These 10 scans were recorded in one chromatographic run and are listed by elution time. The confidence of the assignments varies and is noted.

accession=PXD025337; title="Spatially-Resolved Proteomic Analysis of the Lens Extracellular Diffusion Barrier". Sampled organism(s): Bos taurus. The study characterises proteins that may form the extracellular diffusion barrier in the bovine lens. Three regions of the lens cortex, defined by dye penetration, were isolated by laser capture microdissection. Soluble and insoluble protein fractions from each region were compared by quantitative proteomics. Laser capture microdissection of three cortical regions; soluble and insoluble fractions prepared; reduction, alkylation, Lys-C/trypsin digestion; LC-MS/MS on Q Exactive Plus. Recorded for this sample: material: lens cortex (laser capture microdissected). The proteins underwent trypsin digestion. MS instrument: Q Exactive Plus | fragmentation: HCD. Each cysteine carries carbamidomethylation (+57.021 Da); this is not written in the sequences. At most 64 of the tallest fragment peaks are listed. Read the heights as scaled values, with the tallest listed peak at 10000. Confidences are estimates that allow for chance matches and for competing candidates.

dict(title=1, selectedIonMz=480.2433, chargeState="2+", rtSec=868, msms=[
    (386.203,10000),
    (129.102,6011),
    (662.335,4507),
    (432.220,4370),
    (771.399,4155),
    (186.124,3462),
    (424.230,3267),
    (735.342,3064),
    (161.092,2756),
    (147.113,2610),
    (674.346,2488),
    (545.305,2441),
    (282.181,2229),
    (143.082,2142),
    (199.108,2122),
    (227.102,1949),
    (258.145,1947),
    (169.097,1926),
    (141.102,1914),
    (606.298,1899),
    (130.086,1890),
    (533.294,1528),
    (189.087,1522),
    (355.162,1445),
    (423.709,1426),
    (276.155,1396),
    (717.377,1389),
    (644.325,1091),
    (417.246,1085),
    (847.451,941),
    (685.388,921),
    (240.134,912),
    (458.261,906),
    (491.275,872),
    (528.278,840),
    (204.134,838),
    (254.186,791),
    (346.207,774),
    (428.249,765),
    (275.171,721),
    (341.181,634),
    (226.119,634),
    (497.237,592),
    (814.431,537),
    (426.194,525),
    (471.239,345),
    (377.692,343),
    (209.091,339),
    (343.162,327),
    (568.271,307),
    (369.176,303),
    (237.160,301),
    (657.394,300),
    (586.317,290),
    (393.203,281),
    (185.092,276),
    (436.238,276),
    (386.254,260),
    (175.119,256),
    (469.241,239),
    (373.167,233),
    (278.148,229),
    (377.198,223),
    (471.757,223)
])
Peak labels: none made
Top candidate: no peptide assigned

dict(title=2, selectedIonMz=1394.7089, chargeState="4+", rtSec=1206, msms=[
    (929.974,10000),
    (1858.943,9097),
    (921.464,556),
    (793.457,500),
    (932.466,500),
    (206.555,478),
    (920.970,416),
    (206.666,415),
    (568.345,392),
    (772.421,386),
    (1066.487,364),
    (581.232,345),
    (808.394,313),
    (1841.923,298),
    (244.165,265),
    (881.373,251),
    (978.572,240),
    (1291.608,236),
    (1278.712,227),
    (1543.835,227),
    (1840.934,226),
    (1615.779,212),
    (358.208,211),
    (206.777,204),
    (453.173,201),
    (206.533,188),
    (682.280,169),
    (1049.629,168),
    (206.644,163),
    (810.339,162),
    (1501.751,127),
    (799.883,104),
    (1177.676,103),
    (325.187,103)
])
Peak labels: none made
Top candidate: no peptide assigned

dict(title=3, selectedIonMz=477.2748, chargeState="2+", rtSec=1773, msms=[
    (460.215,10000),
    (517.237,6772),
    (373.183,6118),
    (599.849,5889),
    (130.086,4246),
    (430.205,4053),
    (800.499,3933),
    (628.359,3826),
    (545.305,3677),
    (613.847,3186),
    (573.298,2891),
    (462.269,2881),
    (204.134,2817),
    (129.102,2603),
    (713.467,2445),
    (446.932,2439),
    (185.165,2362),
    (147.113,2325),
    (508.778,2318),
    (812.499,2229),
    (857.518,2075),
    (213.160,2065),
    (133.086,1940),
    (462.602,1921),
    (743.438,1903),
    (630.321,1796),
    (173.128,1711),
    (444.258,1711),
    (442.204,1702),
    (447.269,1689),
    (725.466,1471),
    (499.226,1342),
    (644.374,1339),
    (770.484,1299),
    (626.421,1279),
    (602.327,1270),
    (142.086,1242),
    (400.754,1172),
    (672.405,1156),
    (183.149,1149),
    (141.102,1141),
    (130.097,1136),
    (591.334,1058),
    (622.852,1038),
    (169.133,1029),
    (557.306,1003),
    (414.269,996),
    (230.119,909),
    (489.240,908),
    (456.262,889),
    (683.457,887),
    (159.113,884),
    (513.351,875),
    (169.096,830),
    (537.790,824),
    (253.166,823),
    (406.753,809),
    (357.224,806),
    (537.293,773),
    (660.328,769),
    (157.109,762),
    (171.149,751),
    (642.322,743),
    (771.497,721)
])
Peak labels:
147.11 → y1 +K
357.22 → b3 +RLS
444.26 → b4 +S
644.37 → b6 +LS
129.10 → y1-H2O
130.09 → y1-NH3
253.17 → b2-NH3
Top candidate: RLSSLSYK - moderate

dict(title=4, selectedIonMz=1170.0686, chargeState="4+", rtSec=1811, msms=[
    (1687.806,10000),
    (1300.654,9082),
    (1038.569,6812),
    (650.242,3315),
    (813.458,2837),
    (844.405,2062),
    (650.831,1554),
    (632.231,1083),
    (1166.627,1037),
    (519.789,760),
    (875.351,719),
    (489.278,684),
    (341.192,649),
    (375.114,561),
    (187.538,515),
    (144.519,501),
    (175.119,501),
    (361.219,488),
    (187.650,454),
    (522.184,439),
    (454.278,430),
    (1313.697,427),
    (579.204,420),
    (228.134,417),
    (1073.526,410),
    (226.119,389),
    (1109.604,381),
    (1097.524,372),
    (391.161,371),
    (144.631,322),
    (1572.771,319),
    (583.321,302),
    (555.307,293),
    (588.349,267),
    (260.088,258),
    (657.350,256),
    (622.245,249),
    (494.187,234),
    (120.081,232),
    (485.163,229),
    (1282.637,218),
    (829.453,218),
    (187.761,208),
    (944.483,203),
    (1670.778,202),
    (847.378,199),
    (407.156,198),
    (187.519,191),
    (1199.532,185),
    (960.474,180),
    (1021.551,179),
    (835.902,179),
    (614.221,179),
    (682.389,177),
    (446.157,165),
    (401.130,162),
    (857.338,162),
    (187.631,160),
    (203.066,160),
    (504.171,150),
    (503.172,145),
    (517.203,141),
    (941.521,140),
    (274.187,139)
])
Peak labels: none made
Top candidate: unknown

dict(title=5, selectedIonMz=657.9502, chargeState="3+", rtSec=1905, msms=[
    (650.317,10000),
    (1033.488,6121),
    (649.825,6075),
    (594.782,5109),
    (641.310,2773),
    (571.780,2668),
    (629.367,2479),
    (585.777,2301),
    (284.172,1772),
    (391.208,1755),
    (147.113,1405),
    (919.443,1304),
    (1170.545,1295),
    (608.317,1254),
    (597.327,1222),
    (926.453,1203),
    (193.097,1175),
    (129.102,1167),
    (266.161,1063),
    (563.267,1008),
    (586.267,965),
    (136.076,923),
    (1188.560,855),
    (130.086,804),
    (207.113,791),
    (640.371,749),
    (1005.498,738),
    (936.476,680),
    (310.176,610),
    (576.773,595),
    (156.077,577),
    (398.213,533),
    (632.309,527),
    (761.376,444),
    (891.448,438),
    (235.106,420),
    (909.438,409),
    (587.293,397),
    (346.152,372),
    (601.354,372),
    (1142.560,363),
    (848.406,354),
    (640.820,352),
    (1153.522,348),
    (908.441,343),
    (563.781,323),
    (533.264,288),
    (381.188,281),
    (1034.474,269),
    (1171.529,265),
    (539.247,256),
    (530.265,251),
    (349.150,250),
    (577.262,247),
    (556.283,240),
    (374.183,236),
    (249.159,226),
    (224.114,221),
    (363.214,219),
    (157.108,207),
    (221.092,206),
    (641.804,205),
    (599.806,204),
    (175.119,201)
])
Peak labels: none made
Top candidate: unassigned

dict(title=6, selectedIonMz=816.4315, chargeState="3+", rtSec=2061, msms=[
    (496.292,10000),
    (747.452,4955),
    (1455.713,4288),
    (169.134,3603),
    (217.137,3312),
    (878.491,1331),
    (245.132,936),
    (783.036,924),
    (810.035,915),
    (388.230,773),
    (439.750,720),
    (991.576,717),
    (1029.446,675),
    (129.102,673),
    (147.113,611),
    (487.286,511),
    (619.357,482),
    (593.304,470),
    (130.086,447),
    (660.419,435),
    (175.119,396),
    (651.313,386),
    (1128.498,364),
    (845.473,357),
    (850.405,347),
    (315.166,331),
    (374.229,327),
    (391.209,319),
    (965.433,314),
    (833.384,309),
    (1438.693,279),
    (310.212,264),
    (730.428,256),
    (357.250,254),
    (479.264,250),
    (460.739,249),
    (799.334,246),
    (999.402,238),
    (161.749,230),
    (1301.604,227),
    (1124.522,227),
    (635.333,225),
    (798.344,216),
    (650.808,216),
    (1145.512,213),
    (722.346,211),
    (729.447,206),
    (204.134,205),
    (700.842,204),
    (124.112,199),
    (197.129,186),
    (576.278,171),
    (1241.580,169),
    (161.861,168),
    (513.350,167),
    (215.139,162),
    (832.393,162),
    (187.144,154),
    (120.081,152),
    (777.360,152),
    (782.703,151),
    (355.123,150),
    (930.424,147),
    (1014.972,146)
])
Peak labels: none made
Top candidate: unassigned

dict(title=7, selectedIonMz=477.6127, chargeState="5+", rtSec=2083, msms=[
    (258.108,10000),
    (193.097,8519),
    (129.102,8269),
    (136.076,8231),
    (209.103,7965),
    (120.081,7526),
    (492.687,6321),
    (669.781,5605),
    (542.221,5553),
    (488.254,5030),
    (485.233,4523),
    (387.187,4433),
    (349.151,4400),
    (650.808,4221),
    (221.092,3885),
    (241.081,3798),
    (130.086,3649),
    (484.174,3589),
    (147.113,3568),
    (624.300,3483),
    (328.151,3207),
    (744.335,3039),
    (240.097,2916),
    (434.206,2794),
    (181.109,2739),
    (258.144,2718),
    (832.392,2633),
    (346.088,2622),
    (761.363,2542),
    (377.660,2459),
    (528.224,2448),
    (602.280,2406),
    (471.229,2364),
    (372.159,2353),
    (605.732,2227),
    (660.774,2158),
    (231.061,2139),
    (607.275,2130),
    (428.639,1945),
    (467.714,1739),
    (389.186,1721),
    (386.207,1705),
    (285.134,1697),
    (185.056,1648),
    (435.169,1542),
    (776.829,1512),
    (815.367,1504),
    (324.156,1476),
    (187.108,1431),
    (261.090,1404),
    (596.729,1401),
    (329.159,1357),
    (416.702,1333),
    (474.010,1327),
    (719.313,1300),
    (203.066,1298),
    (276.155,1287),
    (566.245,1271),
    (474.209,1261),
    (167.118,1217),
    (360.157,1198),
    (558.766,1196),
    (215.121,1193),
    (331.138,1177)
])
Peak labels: none made
Top candidate: no confident match

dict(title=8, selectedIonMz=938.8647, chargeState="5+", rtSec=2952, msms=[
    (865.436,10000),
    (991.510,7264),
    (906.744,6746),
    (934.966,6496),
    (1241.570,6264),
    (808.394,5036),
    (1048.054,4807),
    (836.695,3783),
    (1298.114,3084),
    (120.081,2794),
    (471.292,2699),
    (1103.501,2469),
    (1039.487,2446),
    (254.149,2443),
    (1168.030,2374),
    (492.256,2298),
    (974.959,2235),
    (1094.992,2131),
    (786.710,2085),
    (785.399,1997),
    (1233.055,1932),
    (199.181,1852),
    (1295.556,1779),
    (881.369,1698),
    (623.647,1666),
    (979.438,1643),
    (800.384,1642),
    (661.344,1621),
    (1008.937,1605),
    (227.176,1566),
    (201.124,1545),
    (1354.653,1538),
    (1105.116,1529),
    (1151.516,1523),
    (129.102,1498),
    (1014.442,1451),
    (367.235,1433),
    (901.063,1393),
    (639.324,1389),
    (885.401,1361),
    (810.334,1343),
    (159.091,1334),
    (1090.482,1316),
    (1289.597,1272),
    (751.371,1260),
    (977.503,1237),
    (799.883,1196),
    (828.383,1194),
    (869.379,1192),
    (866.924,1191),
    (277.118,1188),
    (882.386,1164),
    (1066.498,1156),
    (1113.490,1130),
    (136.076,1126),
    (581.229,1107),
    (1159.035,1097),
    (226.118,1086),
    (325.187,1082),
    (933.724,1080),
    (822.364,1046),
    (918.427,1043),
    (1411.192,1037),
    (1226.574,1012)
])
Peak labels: none made
Top candidate: not identified

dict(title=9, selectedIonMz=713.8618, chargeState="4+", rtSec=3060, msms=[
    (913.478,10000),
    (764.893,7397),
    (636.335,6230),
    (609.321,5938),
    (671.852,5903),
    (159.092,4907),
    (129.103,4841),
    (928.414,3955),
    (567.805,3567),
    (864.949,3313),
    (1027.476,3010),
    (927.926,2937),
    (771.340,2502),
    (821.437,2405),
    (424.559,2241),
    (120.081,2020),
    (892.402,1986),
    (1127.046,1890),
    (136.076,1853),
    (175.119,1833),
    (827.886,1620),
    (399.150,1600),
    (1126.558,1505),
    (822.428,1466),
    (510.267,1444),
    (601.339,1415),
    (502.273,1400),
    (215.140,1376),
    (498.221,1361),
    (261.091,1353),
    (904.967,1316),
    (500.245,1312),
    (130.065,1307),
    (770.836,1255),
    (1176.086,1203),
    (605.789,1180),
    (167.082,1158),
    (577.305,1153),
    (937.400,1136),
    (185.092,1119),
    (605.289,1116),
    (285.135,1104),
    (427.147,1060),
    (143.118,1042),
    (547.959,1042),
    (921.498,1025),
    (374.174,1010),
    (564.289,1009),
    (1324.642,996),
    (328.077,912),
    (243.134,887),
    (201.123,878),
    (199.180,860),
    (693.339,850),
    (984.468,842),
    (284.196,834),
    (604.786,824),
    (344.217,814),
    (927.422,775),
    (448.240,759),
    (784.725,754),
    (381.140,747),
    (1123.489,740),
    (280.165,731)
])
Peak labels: none made
Top candidate: not identified

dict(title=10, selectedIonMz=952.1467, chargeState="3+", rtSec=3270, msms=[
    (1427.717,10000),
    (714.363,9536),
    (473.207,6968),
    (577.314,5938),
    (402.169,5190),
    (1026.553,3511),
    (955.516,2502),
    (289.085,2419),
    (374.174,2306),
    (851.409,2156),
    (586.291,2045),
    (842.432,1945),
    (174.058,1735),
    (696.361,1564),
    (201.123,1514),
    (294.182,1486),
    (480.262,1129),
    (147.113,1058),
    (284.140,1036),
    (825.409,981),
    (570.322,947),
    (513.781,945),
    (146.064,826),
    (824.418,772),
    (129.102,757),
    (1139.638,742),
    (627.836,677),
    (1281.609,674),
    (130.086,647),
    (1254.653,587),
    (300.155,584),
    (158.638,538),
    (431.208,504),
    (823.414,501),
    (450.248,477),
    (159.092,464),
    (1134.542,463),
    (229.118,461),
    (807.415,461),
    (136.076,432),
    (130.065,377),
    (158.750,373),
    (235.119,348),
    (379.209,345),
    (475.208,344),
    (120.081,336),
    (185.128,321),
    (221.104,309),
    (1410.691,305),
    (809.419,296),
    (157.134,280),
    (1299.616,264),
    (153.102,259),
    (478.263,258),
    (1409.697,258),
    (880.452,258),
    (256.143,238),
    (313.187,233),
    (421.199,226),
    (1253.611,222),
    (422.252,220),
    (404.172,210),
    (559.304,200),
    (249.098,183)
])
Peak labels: none made
Top candidate: no reliable match